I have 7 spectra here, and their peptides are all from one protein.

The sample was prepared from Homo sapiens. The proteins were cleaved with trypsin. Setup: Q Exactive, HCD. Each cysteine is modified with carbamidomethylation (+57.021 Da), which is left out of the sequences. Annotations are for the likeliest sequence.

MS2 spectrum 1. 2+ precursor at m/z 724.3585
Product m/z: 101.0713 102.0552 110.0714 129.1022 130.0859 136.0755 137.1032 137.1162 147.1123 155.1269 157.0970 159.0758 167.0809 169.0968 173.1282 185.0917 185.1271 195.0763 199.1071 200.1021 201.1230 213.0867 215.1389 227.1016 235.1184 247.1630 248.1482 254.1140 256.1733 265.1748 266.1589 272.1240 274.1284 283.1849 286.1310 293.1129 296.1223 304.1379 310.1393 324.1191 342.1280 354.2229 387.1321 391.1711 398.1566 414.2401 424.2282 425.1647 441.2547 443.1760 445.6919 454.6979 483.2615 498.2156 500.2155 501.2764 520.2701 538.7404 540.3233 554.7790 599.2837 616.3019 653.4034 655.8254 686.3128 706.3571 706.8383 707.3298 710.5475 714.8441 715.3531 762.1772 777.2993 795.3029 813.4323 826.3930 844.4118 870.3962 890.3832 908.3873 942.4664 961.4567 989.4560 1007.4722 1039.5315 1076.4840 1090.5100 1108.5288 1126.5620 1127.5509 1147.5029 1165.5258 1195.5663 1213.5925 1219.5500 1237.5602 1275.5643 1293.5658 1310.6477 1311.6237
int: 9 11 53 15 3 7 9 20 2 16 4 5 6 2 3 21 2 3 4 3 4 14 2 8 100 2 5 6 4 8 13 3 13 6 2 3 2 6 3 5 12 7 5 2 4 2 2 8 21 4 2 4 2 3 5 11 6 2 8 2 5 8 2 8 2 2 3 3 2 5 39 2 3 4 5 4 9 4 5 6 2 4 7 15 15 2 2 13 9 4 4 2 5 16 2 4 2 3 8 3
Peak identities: 155.1269 y1 +K[+8.0142], 283.1849 y2 +Q, 354.2229 y3 +A, 441.2547 y4 +S, 540.3233 y5 +V, 653.4034 y6 +L, 813.4323 y7 +C, 942.4664 y8 +E, 1039.5315 y9 +P, 520.2701 y9²⁺, 1126.5620 y10 +S, 1213.5925 y11 +S, 1310.6477 y12 +P, 655.8254 y12²⁺, 235.1184 b2 +HP, 795.3029 b7, 398.1566 b7²⁺, 908.3873 b8 +L, 454.6979 b8²⁺, 1007.4722 b9 +V, 1165.5258 b11 +SA, 1293.5658 b12 +Q, 137.1162 y1-H2O, 265.1748 y2-H2O, 266.1589 y2-NH3, 424.2282 y4-NH3, 554.7790 y10-H2O²⁺, 1195.5663 y11-H2O, 304.1379 b3-H2O, 391.1711 b4-H2O, 777.2993 b7-H2O, 890.3832 b8-H2O, 445.6919 b8-H2O²⁺, 989.4560 b9-H2O, 1076.4840 b10-H2O, 538.7404 b10-H2O²⁺, 1147.5029 b11-H2O, 1275.5643 b12-H2O, 715.3531 precursor-H2O²⁺, 157.0970 int PS-CO, 159.0758 int SA, 167.0809 int PS-H2O, 185.0917 int PS, 199.1071 int PE-CO, 200.1021 int AQ, 227.1016 int PE, 254.1140 int PSS-H2O, 272.1240 int PSS, 387.1321 int PEC, 498.2156 int PSSPE, 500.2155 int PECL, 599.2837 int PECLV, 686.3128 int PECLVS, 101.0713 imm. Q, 102.0552 imm. E, 110.0714 imm. H
Rank 1: HPSSPECLVSAQK[+8.0142]
Assignment confidence: very high, 99%
Also possible: none in contention

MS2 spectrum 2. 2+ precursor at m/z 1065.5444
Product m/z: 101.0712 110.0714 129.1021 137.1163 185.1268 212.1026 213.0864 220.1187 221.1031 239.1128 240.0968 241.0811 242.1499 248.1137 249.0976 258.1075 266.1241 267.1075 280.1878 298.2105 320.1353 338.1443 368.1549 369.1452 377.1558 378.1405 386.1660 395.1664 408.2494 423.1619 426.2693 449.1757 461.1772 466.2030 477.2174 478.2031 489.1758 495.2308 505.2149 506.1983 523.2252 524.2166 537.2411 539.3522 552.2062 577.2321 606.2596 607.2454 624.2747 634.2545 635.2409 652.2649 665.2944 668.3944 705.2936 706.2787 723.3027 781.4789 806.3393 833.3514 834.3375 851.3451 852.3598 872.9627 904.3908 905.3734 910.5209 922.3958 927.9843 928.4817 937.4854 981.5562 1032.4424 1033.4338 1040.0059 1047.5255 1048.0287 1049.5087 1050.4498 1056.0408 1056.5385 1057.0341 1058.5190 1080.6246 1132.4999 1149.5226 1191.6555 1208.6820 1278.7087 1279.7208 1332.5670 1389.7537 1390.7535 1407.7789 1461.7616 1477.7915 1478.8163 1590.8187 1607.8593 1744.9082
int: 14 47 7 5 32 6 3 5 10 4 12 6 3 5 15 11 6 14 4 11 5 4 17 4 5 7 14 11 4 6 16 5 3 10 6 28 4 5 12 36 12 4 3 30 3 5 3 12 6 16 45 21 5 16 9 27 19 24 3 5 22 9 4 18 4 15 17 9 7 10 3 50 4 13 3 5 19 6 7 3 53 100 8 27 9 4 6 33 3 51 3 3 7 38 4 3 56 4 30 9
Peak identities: 185.1268 y1 +R[+10.0083], 298.2105 y2 +L, 426.2693 y3 +Q, 539.3522 y4 +L, 668.3944 y5 +E, 781.4789 y6 +L, 910.5209 y7 +E, 981.5562 y8 +A, 1080.6246 y9 +V, 1208.6820 y10 +Q, 1279.7208 y11 +A, 1407.7789 y12 +Q, 1478.8163 y13 +A, 1607.8593 y14 +E, 1744.9082 y15 +H, 872.9627 y15²⁺, 258.1075 b2 +QE, 386.1660 b3 +Q, 523.2252 b4 +H, 652.2649 b5 +E, 723.3027 b6 +A, 922.3958 b8 +QA, 1050.4498 b9 +Q, 1149.5226 b10 +V, 1191.6555 y10-NH3, 1390.7535 y12-NH3, 1590.8187 y14-NH3, 927.9843 y16-H2O²⁺, 928.4817 y16-NH3²⁺, 240.0968 b2-H2O, 241.0811 b2-NH3, 368.1549 b3-H2O, 505.2149 b4-H2O, 506.1983 b4-NH3, 634.2545 b5-H2O, 635.2409 b5-NH3, 705.2936 b6-H2O, 706.2787 b6-NH3, 833.3514 b7-H2O, 834.3375 b7-NH3, 904.3908 b8-H2O, 905.3734 b8-NH3, 1032.4424 b9-H2O, 1033.4338 b9-NH3, 1132.4999 b10-NH3, 1332.5670 b12-NH3, 101.0712 a1, 495.2308 a4, 624.2747 a5, 1056.5385 precursor-H2O²⁺, 1057.0341 precursor-NH3²⁺, 239.1128 int HE-CO, 242.1499 int LQ, 249.0976 int HE-H2O, 266.1241 int QH, 267.1075 int HE, 320.1353 int HEA-H2O, 338.1443 int HEA, 377.1558 int EQH-H2O, 395.1664 int EQH, 466.2030 int QHEA, 110.0714 imm. H
Rank 1: QEQHEAQAQVAELELQLR[+10.0083]
Assignment confidence: very high, 99%
Also possible: none in contention

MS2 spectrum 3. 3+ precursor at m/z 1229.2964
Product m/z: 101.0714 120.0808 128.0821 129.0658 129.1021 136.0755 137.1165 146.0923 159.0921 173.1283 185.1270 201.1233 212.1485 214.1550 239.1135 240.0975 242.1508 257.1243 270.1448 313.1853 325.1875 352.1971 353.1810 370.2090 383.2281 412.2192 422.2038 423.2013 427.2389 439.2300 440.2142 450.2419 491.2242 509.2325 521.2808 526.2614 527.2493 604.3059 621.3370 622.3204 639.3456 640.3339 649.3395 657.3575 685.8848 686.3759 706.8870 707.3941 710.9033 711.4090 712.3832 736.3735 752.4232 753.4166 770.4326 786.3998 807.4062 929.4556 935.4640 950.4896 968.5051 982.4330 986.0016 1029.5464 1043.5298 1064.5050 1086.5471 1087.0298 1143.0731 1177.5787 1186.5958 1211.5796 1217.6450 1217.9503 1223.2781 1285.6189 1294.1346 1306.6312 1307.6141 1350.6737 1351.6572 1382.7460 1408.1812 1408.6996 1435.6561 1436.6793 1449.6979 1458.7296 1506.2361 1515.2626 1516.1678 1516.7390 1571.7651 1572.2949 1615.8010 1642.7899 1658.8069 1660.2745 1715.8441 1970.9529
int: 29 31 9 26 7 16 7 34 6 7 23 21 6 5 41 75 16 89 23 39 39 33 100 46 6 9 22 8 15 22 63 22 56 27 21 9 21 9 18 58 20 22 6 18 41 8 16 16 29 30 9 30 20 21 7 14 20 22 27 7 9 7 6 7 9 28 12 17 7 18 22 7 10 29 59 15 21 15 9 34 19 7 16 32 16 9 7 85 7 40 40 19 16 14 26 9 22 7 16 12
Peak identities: 185.1270 y1 +R[+10.0083], 313.1853 y3 +GA, 450.2419 y4 +H, 521.2808 y5 +A, 649.3395 y6 +Q, 736.3735 y7 +S, 807.4062 y8 +A, 935.4640 y9 +Q, 1064.5050 y10 +E, 1177.5787 y11 +L, 1306.6312 y12 +E, 1435.6561 y13 +E, 1571.7651 y14 +K[+8.0142], 786.3998 y14²⁺, 929.4556 y17²⁺ +SQA, 986.0016 y18²⁺ +L, 1086.5471 y20²⁺ +SN, 1143.0731 y21²⁺ +I, 1186.5958 y22²⁺ +S, 1294.1346 y24²⁺ +QS, 1350.6737 y25²⁺ +L, 1408.1812 y26²⁺ +D, 1458.7296 y27²⁺ +T, 1515.2626 y28²⁺ +I, 257.1243 b2 +QQ, 370.2090 b3 +L, 657.3575 b6 +SSL, 770.4326 b7 +I, 1715.8441 b32²⁺, 1285.6189 y24-NH3²⁺, 1449.6979 y27-H2O²⁺, 1506.2361 y28-H2O²⁺, 239.1135 b2-H2O, 240.0975 b2-NH3, 352.1971 b3-H2O, 353.1810 b3-NH3, 439.2300 b4-H2O, 440.2142 b4-NH3, 526.2614 b5-H2O, 527.2493 b5-NH3, 639.3456 b6-H2O, 640.3339 b6-NH3, 752.4232 b7-H2O, 753.4166 b7-NH3, 968.5051 b9-H2O, 101.0714 a1, 1223.2781 precursor-H2O³⁺, 129.0658 int GA, 173.1283 int LS-CO, 201.1233 int LS, 214.1550 int QL-CO, 242.1508 int QL
Rank 1: QQLSSLITDLQSSISNLSQAK[+8.0142]EELEQASQAHGAR[+10.0083]
Assignment confidence: very high, 99%
Also possible: none in contention

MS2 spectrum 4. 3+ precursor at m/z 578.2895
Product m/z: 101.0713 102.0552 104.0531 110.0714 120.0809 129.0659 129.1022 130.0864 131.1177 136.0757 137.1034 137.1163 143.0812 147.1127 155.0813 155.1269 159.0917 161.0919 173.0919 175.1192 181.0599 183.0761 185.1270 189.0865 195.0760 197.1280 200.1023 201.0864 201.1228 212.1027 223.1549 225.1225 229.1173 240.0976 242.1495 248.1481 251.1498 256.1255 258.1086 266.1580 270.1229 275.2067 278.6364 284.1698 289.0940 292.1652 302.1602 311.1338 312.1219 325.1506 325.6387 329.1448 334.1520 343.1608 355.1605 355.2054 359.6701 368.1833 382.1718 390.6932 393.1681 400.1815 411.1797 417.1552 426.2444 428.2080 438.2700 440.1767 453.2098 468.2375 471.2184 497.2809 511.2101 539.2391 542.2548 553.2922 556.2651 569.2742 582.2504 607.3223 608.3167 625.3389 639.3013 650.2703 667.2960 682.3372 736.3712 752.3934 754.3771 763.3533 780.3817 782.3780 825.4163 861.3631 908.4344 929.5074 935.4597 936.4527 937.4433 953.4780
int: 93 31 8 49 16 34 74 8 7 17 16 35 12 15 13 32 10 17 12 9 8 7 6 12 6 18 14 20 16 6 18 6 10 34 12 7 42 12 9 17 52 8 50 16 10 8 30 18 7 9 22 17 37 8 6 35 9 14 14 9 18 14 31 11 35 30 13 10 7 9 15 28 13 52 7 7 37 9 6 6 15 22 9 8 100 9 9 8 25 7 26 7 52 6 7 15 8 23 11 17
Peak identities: 155.1269 y1 +K[+8.0142], 284.1698 y2 +E, 355.2054 y3 +A, 426.2444 y4 +A, 497.2809 y5 +A, 625.3389 y6 +Q, 754.3771 y7 +E, 825.4163 y8 +A, 953.4780 y9 +Q, 251.1498 b2 +HL, 411.1797 b3 +C, 539.2391 b4 +Q, 270.1229 b4²⁺, 667.2960 b5 +Q, 334.1520 b5²⁺, 780.3817 b6 +L, 390.6932 b6²⁺, 908.4344 b7 +Q, 137.1163 y1-H2O, 266.1580 y2-H2O, 607.3223 y6-H2O, 608.3167 y6-NH3, 736.3712 y7-H2O, 935.4597 y9-H2O, 936.4527 y9-NH3, 468.2375 y9-H2O²⁺, 393.1681 b3-H2O, 650.2703 b5-NH3, 325.1506 b5-H2O²⁺, 325.6387 b5-NH3²⁺, 763.3533 b6-NH3, 223.1549 a2, 639.3013 a5, 143.0812 int AA, 173.0919 int AE-CO, 183.0761 int AE-H2O, 200.1023 int QA, 201.0864 int AE, 240.0976 int EQ-H2O, 242.1495 int QL, 258.1086 int EQ, 289.0940 int CQ, 311.1338 int QAE-H2O, 329.1448 int QAE, 343.1608 int AAAE, 400.1815 int AEQA, 417.1552 int CQQ, 101.0713 imm. Q, 102.0552 imm. E, 110.0714 imm. H
Rank 1: HLCQQLQAEQAAAEK[+8.0142]
Assignment confidence: very high, 99%
Also possible: none in contention

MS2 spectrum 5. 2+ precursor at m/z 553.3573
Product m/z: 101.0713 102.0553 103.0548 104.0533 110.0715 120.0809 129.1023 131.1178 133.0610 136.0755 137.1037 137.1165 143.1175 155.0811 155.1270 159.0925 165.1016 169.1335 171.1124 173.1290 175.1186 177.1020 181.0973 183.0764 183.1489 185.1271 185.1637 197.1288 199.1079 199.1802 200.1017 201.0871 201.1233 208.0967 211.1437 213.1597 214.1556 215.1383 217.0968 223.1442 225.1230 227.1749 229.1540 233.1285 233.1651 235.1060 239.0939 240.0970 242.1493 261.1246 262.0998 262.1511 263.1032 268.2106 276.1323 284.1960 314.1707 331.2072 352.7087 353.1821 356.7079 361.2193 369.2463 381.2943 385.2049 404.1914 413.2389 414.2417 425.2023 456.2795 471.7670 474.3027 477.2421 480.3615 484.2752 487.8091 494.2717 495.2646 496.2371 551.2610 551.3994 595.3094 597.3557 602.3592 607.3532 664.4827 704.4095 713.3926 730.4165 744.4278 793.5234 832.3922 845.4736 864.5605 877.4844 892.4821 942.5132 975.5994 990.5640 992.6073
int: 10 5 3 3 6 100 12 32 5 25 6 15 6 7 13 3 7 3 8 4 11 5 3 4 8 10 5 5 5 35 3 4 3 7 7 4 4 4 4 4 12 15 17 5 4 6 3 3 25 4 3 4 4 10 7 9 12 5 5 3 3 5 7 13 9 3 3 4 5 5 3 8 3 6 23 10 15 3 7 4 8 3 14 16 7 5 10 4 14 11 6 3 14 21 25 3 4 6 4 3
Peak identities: 155.1270 y1 +K[+8.0142], 268.2106 y2 +L, 381.2943 y3 +I, 480.3615 y4 +V, 551.3994 y5 +A, 664.4827 y6 +L, 793.5234 y7 +E, 864.5605 y8 +A, 242.1493 b2 +IQ, 137.1165 y1-H2O, 975.5994 y9-NH3, 487.8091 y9-H2O²⁺, 225.1230 b2-NH3, 425.2023 b4-NH3, 214.1556 a2, 101.0713 imm. Q, 102.0553 imm. E
Rank 1: IQAELAVILK[+8.0142]
Assignment confidence: very high, 99%
Also possible: none in contention

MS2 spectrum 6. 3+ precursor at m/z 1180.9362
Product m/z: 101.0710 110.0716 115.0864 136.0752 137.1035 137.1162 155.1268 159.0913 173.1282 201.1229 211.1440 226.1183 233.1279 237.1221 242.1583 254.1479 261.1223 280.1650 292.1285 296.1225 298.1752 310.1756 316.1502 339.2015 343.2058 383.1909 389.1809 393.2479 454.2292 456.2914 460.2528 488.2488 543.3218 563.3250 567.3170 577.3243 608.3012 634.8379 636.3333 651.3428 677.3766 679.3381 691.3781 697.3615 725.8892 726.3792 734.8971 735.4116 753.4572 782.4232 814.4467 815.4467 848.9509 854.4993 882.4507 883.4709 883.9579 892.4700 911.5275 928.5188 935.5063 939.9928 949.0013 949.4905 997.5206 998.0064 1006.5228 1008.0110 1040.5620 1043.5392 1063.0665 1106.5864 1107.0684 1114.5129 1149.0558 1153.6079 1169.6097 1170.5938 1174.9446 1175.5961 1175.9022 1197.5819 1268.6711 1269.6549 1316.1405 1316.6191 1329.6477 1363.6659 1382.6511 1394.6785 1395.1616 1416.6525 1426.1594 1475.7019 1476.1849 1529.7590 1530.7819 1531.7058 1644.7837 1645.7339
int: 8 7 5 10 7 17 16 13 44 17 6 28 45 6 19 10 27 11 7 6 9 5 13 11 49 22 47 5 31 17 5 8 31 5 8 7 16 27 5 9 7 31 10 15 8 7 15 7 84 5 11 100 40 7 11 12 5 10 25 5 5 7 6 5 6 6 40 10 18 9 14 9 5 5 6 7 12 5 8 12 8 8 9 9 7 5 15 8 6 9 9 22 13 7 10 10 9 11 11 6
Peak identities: 155.1268 y1 +K[+8.0142], 242.1583 y2 +S, 343.2058 y3 +T, 456.2914 y4 +I, 543.3218 y5 +S, 753.4572 y7 +PL, 854.4993 y8 +T, 911.5275 y9 +G, 1169.6097 y11 +EE, 1329.6477 y12 +C, 1529.7590 y14 +LS, 1644.7837 y15 +D, 1363.6659 y25²⁺, 254.1479 b2 +SR[+10.0083], 383.1909 b3 +E, 608.3012 b5 +PQ, 679.3381 b6 +A, 815.4467 b7 +K[+8.0142], 1040.5620 b9 +PQ, 577.3243 b10²⁺ +L, 1268.6711 b11 +D, 634.8379 b11²⁺, 691.3781 b12²⁺ +L, 734.8971 b13²⁺ +S, 848.9509 b15²⁺ +ID, 892.4700 b16²⁺ +S, 949.0013 b17²⁺ +L, 1006.5228 b18²⁺ +D, 1063.0665 b19²⁺ +L, 1106.5864 b20²⁺ +S, 1394.6785 b25²⁺, 137.1162 y1-H2O, 237.1221 b2-NH3, 725.8892 b13-H2O²⁺, 726.3792 b13-NH3²⁺, 883.9579 b16-NH3²⁺, 997.5206 b18-H2O²⁺, 998.0064 b18-NH3²⁺, 651.3428 a6, 173.1282 int LS-CO, 201.1229 int LS, 211.1440 int PL, 226.1183 int PQ, 280.1650 int PLS-H2O, 298.1752 int PLS, 316.1502 int DLS, 339.2015 int PQL, 454.2292 int PQLD, 101.0710 imm. Q
Rank 1: SR[+10.0083]EPQAK[+8.0142]PQLDLSIDSLDLSCEEGTPLSITSK[+8.0142]
Assignment confidence: very high, 99%
Also possible: none in contention

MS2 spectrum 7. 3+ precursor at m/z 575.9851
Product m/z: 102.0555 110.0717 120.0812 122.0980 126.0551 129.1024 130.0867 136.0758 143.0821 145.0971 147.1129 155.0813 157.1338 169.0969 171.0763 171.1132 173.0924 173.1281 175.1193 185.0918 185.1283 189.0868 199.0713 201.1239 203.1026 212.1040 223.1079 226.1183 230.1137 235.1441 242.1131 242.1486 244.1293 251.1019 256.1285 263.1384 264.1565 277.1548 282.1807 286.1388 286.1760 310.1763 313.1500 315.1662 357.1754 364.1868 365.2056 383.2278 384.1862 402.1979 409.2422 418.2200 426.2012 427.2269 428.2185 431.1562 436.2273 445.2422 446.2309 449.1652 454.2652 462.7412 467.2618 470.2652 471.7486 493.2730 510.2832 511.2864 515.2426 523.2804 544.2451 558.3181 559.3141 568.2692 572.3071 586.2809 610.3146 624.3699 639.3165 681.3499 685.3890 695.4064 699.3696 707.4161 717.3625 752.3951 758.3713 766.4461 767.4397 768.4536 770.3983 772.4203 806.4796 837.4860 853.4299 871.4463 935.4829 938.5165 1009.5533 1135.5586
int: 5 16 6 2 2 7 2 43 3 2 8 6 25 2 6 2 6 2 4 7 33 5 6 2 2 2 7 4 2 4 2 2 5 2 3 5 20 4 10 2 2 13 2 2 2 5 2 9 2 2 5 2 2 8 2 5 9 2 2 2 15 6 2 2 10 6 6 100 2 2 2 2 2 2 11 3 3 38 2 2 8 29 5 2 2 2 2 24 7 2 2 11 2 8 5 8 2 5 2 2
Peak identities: 282.1807 y2 +PR[+10.0083], 383.2278 y3 +T, 454.2652 y4 +A, 511.2864 y5 +G, 624.3699 y6 +I, 695.4064 y7 +A, 766.4461 y8 +A, 837.4860 y9 +A, 185.1283 b2 +IA, 286.1760 b3 +T, 559.3141 b6 +TTA, 493.2730 y5-H2O, 470.2652 b5-H2O, 699.3696 b8-H2O, 770.3983 b9-H2O, 871.4463 b10-H2O, 157.1338 a2, 143.0821 int AA, 145.0971 int AT-CO, 155.0813 int AT-H2O, 171.1132 int IG, 173.0924 int AT, 185.0918 int TT-H2O, 203.1026 int TT, 212.1040 int ASA-H2O, 226.1183 int AAT-H2O, 230.1137 int ASA, 242.1486 int AIG, 244.1293 int AAT, 315.1662 int AATA
Rank 1: IATTTASAATAAAIGATPR[+10.0083]
Assignment confidence: very high, 99%
Also possible: none in contention

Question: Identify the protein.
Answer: Nuclear mitotic apparatus protein 1 (NUMA1, Q14980).